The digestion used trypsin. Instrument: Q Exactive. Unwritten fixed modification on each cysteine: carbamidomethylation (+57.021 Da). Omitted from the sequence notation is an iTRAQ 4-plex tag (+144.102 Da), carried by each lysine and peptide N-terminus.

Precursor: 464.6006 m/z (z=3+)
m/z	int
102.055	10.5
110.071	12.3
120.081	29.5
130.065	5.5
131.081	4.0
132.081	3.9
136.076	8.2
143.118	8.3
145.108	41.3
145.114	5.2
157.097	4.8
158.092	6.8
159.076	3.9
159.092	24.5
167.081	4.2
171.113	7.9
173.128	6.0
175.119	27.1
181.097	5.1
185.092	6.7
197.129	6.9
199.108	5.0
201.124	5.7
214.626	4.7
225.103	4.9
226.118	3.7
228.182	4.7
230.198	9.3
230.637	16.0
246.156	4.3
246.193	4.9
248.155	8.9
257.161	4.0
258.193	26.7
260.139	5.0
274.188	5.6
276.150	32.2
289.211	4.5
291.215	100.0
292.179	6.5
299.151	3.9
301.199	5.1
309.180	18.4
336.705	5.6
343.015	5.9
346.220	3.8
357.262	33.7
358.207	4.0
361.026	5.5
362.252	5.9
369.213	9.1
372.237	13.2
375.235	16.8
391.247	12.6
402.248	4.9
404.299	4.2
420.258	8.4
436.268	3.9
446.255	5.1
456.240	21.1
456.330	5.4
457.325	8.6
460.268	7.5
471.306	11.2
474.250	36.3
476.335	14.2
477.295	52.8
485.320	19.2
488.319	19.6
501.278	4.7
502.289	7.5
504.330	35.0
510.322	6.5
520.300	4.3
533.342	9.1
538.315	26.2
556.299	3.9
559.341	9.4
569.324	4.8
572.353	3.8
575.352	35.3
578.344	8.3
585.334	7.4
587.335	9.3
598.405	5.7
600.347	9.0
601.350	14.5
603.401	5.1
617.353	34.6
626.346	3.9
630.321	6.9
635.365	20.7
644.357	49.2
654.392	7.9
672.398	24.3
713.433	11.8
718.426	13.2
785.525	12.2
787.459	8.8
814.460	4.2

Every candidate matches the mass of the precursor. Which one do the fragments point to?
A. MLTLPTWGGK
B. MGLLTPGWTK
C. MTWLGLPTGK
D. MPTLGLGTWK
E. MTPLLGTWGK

Answer: D
Per candidate, the matched b and y ions number 3 for A, 7 for B, 2 for C, 9 for D and 5 for E.

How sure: almost certain
Peak assignments: {"y1": 291.22, "y2": 477.30, "b5": 644.36, "tag ion": 145.11, "b3": 474.25, "y4-H2O": 617.35, "b1": 276.15, "W immonium": 159.09, "b3-H2O": 456.24, "y4": 635.37, "y4-H2O^2+": 309.18, "y2-NH3^2+": 230.64, "a4": 559.34, "b4": 587.34, "internal PTLG": 369.21, "a1": 248.16, "y6-H2O": 787.46, "y3": 578.34, "y2-NH3": 460.27, "y1-NH3": 274.19, "a3": 446.26, "b4-H2O": 569.32, "b7": 814.46, "b5-H2O": 626.35}